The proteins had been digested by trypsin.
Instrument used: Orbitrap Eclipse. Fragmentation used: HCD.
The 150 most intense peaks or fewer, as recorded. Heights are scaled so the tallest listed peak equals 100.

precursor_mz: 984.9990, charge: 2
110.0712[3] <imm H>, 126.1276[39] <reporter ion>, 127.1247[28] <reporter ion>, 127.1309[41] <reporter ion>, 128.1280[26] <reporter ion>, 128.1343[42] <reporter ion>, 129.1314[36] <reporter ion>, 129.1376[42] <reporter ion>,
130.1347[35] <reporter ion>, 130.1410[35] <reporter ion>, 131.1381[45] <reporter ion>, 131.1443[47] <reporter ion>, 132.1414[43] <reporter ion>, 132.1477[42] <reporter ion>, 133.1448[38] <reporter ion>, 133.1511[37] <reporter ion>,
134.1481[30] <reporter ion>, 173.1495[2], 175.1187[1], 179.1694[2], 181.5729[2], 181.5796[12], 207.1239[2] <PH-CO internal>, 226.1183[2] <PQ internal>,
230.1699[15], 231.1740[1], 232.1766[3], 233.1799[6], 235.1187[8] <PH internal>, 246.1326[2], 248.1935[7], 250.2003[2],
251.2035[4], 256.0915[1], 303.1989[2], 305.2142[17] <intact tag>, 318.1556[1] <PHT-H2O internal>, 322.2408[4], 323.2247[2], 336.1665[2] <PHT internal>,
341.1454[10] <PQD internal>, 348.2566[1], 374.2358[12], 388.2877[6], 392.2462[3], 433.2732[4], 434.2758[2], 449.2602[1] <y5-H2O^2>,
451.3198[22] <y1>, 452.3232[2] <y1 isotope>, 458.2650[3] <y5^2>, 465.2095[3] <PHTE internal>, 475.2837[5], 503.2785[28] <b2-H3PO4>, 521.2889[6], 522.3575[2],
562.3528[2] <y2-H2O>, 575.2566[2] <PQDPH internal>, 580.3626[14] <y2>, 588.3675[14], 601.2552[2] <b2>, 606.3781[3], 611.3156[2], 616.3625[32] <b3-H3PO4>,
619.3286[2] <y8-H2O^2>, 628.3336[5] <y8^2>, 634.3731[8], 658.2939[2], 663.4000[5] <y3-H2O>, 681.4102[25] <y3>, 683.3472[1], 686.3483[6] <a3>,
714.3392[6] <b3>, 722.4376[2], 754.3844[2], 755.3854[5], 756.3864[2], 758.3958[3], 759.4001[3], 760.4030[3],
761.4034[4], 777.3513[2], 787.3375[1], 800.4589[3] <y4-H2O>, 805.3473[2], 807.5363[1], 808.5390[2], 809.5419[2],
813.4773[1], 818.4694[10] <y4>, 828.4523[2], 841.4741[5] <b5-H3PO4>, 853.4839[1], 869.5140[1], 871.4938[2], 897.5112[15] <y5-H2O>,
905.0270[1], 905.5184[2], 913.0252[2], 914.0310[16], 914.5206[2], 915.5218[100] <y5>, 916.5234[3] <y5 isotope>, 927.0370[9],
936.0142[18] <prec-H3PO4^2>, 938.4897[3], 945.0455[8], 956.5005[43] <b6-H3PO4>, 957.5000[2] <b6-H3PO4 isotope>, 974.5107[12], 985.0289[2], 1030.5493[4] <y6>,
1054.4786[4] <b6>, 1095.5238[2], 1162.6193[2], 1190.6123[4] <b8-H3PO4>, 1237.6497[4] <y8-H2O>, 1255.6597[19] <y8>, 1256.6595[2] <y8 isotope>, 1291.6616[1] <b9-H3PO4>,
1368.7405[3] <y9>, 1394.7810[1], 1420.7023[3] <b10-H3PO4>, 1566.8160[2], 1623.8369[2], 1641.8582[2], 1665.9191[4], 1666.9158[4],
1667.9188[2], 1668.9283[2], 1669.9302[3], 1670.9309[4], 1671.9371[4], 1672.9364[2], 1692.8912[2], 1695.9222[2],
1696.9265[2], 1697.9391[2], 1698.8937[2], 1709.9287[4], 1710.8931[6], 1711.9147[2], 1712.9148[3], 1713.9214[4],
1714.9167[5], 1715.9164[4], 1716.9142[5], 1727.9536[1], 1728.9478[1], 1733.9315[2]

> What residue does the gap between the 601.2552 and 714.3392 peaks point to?
For a gap of 113.0840, the match is leucine or isoleucine (L/I), with residue mass 113.0841.

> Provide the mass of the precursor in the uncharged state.
The calculation (m/z − 1.00728) × 2 returns 1967.983 Da.

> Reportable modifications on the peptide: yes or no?
Yes, the following: a TMTpro tag on the N-terminus, phosphorylation on S1 and a TMTpro tag on K11.

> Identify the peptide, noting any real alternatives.
[+304.2071]-S[+79.9663]ELPQDPHTEK[+304.2071]
Reliability: confident
Also possible: none in contention

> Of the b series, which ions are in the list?
b2, b3 and b6.

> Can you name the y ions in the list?
y1, y2, y3, y4, y5, y6, y8 and y9.

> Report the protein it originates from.
Serine/threonine-protein phosphatase 2A 56 kDa regulatory subunit gamma isoform (Ppp2r5c, Q60996), residues 497 to 507.

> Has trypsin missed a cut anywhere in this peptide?
Count: 0.